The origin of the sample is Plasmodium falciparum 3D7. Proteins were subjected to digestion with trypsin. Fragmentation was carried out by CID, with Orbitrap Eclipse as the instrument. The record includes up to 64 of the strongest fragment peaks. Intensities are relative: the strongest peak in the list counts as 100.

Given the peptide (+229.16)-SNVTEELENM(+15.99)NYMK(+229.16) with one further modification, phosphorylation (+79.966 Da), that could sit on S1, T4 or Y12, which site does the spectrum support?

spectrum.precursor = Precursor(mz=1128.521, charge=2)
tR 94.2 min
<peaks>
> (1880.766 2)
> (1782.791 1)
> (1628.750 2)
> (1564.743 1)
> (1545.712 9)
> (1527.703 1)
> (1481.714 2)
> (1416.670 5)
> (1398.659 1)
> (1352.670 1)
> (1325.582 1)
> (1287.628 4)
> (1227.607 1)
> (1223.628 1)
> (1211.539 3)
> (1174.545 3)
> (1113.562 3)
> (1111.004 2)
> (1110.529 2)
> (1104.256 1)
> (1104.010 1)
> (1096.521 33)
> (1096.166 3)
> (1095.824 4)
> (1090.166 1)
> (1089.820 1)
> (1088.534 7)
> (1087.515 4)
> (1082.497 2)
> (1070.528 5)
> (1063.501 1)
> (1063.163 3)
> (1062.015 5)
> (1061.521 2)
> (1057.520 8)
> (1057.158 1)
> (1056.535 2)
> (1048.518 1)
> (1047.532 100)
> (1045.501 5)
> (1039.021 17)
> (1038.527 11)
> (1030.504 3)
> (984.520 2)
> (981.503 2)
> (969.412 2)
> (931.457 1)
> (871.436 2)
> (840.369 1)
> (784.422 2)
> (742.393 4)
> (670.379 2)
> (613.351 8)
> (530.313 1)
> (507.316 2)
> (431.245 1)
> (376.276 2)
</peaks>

The site is T4, and the peptide is written (+229.16)-SNVT(+79.97)EELENM(+15.99)NYMK(+229.16). b2 at 431.245 and b3 at 530.313 will fit T4 but will not fit S1. Ion evidence (y6 at 1045.501, y9 at 1416.670 and y10 at 1545.712) fits T4, not Y12.

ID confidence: 0.99
Identified fragments: {"1096.521": "prec-CH4SO++", "1545.712": "y10", "613.351": "b4-H3PO4", "1416.670": "y9", "1045.501": "y6", "1287.628": "y8", "742.393": "b5-H3PO4", "1113.562": "b8-H3PO4", "1211.539": "b8", "1174.545": "y7", "871.436": "b6-H3PO4", "969.412": "b6", "981.503": "y6-CH4SO", "1628.750": "y11-H3PO4", "376.276": "y1", "1082.497": "b7", "1880.766": "b13", "1481.714": "y10-CH4SO", "784.422": "y4", "984.520": "b7-H3PO4", "507.316": "y2", "670.379": "y3", "530.313": "b3", "1527.703": "y10-H2O", "1223.628": "y8-CH4SO", "1782.791": "b13-H3PO4", "1352.670": "y9-CH4SO", "840.369": "b5", "1227.607": "b9-H3PO4", "431.245": "b2", "1398.659": "y9-H2O", "931.457": "y5", "1325.582": "b9"}